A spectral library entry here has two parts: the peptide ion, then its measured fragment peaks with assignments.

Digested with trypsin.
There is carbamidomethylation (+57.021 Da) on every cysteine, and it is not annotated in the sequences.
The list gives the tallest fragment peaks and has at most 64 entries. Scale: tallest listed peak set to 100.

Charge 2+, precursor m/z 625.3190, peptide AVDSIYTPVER
186.954   3
267.149   3
286.137   6 b3
287.132   3 y2-NH3
298.136   3 internal DSI-H2O
304.157   4 y2
316.149   4 internal DSI
354.152   3
355.156   19 b4-H2O
355.167   3
360.170   3
360.667   3
369.172   3
372.160   3
373.166   20 b4
387.183   3
390.133   4
404.193   3
404.218   5
458.253   3
468.241   7 b5-H2O
474.215   3
478.682   3
500.274   27 y4
508.752   5
517.742   3
525.231   4
537.314   3
540.760   4
548.271   3
550.753   3
552.242   3
562.247   3
564.285   5
580.251   3
580.789   3 y10-H2O^2+
583.282   4
586.910   3
589.254   3
601.324   39 y5
602.313   3
604.212   3
604.310   3
616.319   6 precursor-H2O^2+
617.241   4
617.820   3
644.331   3
649.338   3
681.285   3
684.303   9
714.337   3
720.366   3
728.356   3
753.423   3
762.838   4
764.331   4
764.391   100 y6
877.479   12 y7
885.471   5
937.401   3
964.505   14 y8
1079.534   15 y9
1231.570   15
1248.635   31
Match confidence: 99%

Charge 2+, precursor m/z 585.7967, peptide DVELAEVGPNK
234.136   6
245.072   6
269.119   10
272.170   6
312.143   7
326.658   6
327.165   6
330.079   7
344.139   48 b3
358.206   19 y3
359.175   5
371.057   5
397.209   14
398.183   8
405.239   7
409.234   6
411.177   7
415.225   37 y4
415.291   6
429.221   12
439.237   7
456.208   6
457.221   6 b4
457.265   7
484.233   7
490.254   5
514.294   24 y5
526.704   9
527.697   11
528.256   8 b5
532.266   6
534.737   6
542.269   8
548.716   11
550.299   6
551.270   6
555.211   5
555.712   6
555.872   7
558.233   6
563.733   6
565.602   7
572.442   5
583.566   7
589.177   5
592.244   6
631.827   5
635.226   7
643.332   73 y6
649.209   6
653.315   6
713.414   5
714.376   100 y7
735.471   5
738.354   6 b7-H2O
749.297   7
765.848   6
786.436   11
807.363   6
827.457   58 y8
938.484   15 y9-H2O
956.503   57 y9
1063.556   17
1170.498   50
Match confidence: 99%